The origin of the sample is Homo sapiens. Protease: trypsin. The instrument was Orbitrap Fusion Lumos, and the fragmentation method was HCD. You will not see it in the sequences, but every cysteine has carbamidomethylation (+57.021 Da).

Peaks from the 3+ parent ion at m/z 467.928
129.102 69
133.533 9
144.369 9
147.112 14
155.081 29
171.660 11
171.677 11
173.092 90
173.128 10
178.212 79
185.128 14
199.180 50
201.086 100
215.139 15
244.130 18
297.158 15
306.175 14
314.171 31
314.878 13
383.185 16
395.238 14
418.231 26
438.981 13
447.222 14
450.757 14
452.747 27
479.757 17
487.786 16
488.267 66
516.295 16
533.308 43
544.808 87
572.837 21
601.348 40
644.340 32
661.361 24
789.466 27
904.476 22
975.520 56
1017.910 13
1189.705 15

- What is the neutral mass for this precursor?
  Applying (m/z − 1.00728) × 3 yields 1400.762 Da.

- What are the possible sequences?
  AEIIADKQSGK[+114.0429]K
Certainty: 95%
Lower-ranked matches: n/a

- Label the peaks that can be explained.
  y1-H2O	129.102
y1	147.112
a2	173.092
internal IA	185.128
b2	201.086
internal DK	244.130
b3	314.171
y6^2	395.238
y7^2	452.747
y8-NH3^2	479.757
y8^2	488.267
y4	533.308
y9^2	544.808
y10^2	601.348
y5-NH3	644.340
y5	661.361
y6	789.466
y7	904.476
y8	975.520